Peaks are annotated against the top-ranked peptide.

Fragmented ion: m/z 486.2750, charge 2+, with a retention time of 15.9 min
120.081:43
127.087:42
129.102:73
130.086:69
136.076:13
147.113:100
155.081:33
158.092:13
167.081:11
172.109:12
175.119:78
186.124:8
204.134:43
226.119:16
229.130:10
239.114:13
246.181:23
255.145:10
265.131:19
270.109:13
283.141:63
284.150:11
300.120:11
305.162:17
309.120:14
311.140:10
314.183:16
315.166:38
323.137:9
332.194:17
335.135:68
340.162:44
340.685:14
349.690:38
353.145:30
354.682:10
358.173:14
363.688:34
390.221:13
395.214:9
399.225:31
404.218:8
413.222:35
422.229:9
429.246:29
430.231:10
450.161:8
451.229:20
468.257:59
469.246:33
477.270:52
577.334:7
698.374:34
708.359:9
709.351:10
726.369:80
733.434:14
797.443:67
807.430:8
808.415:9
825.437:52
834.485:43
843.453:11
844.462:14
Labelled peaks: 120.081 [Imm-F] | 129.102 [y1-H2O] | 130.086 [y1-NH3] | 147.113 [y1] | 239.114 [b2] | 246.181 [y2] | 354.682 [b6-H2O++] | 363.688 [b6++] | 395.214 [b3] | 404.218 [b7-H2O++] | 413.222 [b7++] | 477.270 [prec-H2O++] | 577.334 [y5] | 698.374 [a6] | 708.359 [b6-H2O] | 726.369 [b6] | 733.434 [y6] | 797.443 [a7] | 807.430 [b7-H2O] | 808.415 [b7-NH3] | 825.437 [b7] | 834.485 [y7]
Peptide matches:
* HTRPSFVK (prob. 0.99)
Molecular formula: C44H70N14O11
Precursor error: +0.6 ppm
Share of listed intensity explained: 45%
Cleavages seen: 5 of 7
Protein match: Carboxylic ester hydrolase (ces3, A0A8P4KE00)
Location: 475-482
Neutral mass: 970.535 Da

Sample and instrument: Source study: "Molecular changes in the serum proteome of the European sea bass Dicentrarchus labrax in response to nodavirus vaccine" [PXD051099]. Sample origin: Dicentrarchus labrax. Sample details: material: blood serum. Cleavage enzyme: trypsin. Note that the instrument was Orbitrap Exploris 480.